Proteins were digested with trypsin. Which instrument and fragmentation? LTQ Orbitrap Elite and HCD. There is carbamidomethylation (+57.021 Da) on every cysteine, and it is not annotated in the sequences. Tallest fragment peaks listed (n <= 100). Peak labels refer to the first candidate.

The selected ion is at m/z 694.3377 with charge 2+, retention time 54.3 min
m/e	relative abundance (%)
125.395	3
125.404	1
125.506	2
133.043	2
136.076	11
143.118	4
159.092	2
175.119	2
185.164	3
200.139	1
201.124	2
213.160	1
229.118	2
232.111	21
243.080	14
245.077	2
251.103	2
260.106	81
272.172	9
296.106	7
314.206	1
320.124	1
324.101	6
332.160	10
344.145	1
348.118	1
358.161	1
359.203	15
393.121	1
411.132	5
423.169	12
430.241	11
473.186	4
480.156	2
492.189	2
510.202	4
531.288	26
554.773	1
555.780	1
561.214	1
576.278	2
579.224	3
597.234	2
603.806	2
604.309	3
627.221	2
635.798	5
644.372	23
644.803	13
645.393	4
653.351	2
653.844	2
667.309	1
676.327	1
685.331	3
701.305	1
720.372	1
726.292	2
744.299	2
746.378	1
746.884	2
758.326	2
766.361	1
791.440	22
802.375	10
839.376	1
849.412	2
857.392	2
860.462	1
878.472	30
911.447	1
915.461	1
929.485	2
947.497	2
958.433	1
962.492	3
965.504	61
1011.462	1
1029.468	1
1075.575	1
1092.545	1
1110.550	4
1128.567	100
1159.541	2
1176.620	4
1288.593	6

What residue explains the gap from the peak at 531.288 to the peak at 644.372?
They sit 113.084 apart, and that matches leucine or isoleucine (L/I) (residue mass 113.084).

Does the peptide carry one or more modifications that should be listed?
No modifications to list.

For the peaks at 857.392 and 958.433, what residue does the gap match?
Between the peaks lies a gap of 101.041, matching threonine (T), for which the residue mass is 101.048.

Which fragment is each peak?
175.119 -> y1+ +R, 272.172 -> y2+ +P, 359.203 -> y3+ +S, 430.241 -> y4+ +A, 531.288 -> y5+ +T, 644.372 -> y6+ +L, 791.440 -> y7+ +F, 878.472 -> y8+ +S, 965.504 -> y9+ +S, 1128.567 -> y10+ +Y, 1288.593 -> y11+ +C, 644.803 -> y11++, 260.106 -> b2+ +VC, 423.169 -> b3+ +Y, 510.202 -> b4+ +S, 597.234 -> b5+ +S, 744.299 -> b6+ +F, 857.392 -> b7+ +L, 958.433 -> b8+ +T, 1029.468 -> b9+ +A, 860.462 -> y8-H2O+, 947.497 -> y9-H2O+, 1110.550 -> y10-H2O+, 555.780 -> y10-H2O++, 635.798 -> y11-H2O++, 492.189 -> b4-H2O+, 579.224 -> b5-H2O+, 726.292 -> b6-H2O+, 839.376 -> b7-H2O+, 1011.462 -> b9-H2O+, 232.111 -> a2+, 685.331 -> precursor-H2O++, 251.103 -> YS internal, 296.106 -> CY-CO internal, 324.101 -> CY internal, 393.121 -> CYS-H2O internal, 411.132 -> CYS internal, 133.043 -> imm(C(cam)), 136.076 -> imm(Y)

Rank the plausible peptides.
VCYSSFLTASPR
Posterior probability: 99%
Alternatives: -

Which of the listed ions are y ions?
y1, y2, y3, y4, y5, y6, y7, y8, y9, y10 and y11.